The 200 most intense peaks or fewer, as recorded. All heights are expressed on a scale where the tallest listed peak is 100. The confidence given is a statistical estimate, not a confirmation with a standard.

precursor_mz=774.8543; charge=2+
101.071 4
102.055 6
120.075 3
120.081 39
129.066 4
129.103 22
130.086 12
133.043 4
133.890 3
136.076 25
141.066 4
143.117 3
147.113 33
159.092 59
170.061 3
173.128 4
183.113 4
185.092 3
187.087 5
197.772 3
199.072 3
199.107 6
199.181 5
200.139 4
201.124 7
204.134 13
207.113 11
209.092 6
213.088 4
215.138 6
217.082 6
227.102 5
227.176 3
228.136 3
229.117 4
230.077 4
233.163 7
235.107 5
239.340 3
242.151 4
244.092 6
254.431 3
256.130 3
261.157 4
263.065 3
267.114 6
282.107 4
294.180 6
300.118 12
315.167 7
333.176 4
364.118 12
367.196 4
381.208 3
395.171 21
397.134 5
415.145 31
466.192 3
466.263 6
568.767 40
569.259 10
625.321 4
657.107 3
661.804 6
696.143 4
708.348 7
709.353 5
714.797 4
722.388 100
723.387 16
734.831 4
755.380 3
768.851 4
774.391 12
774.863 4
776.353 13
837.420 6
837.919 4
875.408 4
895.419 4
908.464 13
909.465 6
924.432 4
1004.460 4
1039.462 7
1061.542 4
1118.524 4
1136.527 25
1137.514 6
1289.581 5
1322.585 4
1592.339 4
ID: EPWPN[Deamidated]SDPPFSFK (very high, 99%)
Modified residues: deamidation on N5
Formula: C74H97N15O22
Precursor mass error: +0.5 ppm
Share of listed intensity explained: 60%
Bonds covered: 10 of 12
From protein: Integrin beta-4 (ITGB4, P16144)
Protein positions: 192-204
Species: Homo sapiens
Measured neutral mass: 1547.694 Da
Residues whose order the peaks leave open: E1-P2, P9-F10
Peak assignments: 102.055 a1, 120.081 imm(F), 129.103 y1-H2O, 130.086 y1-NH3, 147.113 y1, 159.092 imm(W), 185.092 internal PN[Deamidated]-CO, 199.107 a2, 207.113 internal FS-CO, 209.092 b2-H2O, 213.088 internal PN[Deamidated], 227.102 b2, 235.107 internal FS, 282.107 internal PN[Deamidated]S-H2O, 294.180 y2, 300.118 internal PN[Deamidated]S, 381.208 y3, 395.171 b3-H2O, 415.145 internal PN[Deamidated]SD, 568.767 y10 2+, 625.321 y5, 661.804 y11 2+, 722.388 y6, 723.387 y6 isotope, 837.420 y7, 924.432 y8, 1039.462 y9, 1118.524 y10-H2O, 1136.527 y10, 1322.585 y11

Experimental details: Origin (species): Homo sapiens. The sample: material: colorectal tissue, microdissected cells (FFPE); clinical group: cancer. The proteins had been digested by trypsin. Fragmentation | HCD.